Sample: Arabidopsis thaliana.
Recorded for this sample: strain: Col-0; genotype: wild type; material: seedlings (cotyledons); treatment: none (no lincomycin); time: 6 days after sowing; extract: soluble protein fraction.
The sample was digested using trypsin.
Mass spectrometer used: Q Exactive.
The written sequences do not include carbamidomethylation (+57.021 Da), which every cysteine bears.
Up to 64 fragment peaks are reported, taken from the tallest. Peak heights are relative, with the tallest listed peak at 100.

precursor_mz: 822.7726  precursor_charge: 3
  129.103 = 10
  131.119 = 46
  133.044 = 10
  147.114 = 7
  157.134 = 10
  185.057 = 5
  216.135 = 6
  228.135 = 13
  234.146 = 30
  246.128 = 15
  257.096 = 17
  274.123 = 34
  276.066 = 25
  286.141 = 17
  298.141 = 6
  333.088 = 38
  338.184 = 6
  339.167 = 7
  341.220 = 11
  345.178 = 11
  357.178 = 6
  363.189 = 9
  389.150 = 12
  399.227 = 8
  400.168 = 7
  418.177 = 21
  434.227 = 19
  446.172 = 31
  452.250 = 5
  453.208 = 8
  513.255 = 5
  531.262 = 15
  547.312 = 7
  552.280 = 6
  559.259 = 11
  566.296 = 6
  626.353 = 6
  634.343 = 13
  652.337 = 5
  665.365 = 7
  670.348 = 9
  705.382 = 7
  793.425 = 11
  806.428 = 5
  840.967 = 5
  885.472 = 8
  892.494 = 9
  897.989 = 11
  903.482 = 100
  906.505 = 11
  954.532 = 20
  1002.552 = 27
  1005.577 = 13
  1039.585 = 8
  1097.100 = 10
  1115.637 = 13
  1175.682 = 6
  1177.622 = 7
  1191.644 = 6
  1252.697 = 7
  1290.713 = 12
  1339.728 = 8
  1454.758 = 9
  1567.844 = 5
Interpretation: ICDGILNLLDSHLVPTASLAESK
Posterior probability: 99%
Precursor mass error: +5.0 ppm
Backbone bonds with an ion: 21 of 22
Protein: 14-3-3-like protein GF14 nu (GRF7, Q96300)
Location: 99-121
Precursor neutral mass: 2465.296 Da
Order not shown by the fragments: I1-C2
Explained peaks:
  129.103 = 10 "y1-18"
  131.119 = 46 "?"
  133.044 = 10 "Imm-C(cam)"
  147.114 = 7 "y1"
  157.134 = 10 "?"
  185.057 = 5 "?"
  216.135 = 6 "y2-18"
  228.135 = 13 "int LN"
  234.146 = 30 "y2"
  246.128 = 15 "a2"
  257.096 = 17 "?"
  274.123 = 34 "b2"
  276.066 = 25 "int CD"
  286.141 = 17 "int DGI"
  298.141 = 6 "?"
  333.088 = 38 "int CDG"
  338.184 = 6 "int SHL"
  339.167 = 7 "?"
  341.220 = 11 "int ILN"
  345.178 = 11 "y3-18"
  357.178 = 6 "int PTAS"
  363.189 = 9 "y3"
  389.150 = 12 "b3"
  399.227 = 8 "int DGIL"
  400.168 = 7 "?"
  418.177 = 21 "a4"
  434.227 = 19 "y4"
  446.172 = 31 "b4"
  452.250 = 5 "y9^2"
  453.208 = 8 "?"
  513.255 = 5 "?"
  531.262 = 15 "a5"
  547.312 = 7 "y5"
  552.280 = 6 "?"
  559.259 = 11 "b5"
  566.296 = 6 "?"
  626.353 = 6 "?"
  634.343 = 13 "y6"
  652.337 = 5 "?"
  665.365 = 7 "?"
  670.348 = 9 "?"
  705.382 = 7 "y7"
  793.425 = 11 "?"
  806.428 = 5 "y8"
  840.967 = 5 "y16^2"
  885.472 = 8 "y9-18"
  892.494 = 9 "?"
  897.989 = 11 "y17^2"
  903.482 = 100 "y9"
  906.505 = 11 "?"
  954.532 = 20 "y18^2"
  1002.552 = 27 "y10"
  1005.577 = 13 "?"
  1039.585 = 8 "y20^2"
  1097.100 = 10 "y21^2"
  1115.637 = 13 "y11"
  1175.682 = 6 "?"
  1177.622 = 7 "?"
  1191.644 = 6 "?"
  1252.697 = 7 "y12"
  1290.713 = 12 "?"
  1339.728 = 8 "y13"
  1454.758 = 9 "y14"
  1567.844 = 5 "y15"